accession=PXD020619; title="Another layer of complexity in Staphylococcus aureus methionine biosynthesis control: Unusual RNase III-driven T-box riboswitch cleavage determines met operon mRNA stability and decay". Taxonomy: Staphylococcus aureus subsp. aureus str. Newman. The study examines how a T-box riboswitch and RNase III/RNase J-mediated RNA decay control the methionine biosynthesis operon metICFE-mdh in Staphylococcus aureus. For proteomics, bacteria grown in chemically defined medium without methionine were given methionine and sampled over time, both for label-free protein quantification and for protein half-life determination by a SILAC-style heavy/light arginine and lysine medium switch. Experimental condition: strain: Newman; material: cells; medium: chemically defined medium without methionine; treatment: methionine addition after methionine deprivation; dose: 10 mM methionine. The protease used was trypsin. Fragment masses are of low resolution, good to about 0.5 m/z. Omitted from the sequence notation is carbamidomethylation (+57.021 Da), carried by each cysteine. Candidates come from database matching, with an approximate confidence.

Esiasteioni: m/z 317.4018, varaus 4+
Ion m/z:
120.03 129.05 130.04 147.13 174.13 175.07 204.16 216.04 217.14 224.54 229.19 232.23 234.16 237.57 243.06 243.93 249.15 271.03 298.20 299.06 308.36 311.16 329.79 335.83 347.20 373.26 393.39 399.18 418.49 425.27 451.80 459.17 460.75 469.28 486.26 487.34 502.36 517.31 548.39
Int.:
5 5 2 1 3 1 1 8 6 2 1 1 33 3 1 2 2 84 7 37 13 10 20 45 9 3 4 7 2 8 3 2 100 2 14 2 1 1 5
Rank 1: AWHDHSDAISK, 0.99
Precursor error: -0.6 ppm | Bond coverage: 4 of 10 | From protein: Alkyl hydroperoxide reductase C (ahpC, P0A0B5) | Taxon: Staphylococcus aureus
Peak labels: 460.75 [b_8++] | 234.16 [y_2] | 311.16 [y_6++] | 347.20 [y_3] | 425.27 [b_7++] | 174.13 [y_3++]